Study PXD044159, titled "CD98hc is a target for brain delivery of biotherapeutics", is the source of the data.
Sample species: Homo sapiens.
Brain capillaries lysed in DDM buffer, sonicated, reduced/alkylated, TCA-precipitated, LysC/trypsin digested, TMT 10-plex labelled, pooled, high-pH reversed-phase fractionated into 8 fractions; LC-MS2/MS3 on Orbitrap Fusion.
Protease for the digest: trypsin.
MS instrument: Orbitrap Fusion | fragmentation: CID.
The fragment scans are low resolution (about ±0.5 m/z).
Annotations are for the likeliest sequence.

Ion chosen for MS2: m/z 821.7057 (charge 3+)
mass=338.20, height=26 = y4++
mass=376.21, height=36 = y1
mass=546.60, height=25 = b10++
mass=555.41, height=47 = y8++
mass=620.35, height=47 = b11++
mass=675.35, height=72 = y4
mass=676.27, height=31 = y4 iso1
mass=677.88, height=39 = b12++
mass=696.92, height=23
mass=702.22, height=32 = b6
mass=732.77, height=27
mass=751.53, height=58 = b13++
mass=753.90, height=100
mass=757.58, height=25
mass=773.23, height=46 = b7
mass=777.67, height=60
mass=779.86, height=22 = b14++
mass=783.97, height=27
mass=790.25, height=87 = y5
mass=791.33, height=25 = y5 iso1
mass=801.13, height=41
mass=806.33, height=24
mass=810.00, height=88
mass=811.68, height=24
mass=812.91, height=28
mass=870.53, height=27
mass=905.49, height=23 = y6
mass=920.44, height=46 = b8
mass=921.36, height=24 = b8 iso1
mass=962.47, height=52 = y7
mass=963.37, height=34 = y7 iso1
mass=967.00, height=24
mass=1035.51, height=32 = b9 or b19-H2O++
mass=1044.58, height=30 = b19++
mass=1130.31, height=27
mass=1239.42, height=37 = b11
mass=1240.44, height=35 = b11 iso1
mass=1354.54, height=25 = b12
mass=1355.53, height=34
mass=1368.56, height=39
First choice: (+229.16)-GGDAGDAFDGFDFGDDPSDK(+229.16)
Estimated probability: 99%
Also possible: n/a
Modifications: a TMT 6/10/11-plex tag on the N-terminus and a TMT 6/10/11-plex tag on K20; Formula: C101[13C]8H153N23[15N]2O40; Intensity explained: 60%; Backbone bonds with an ion: 11 of 19; Protein match: Fibrinogen gamma chain (FGG, P02679); Residues: 309-328; Observed mass: 2462.095 Da; Specificity: one end was not made by the enzyme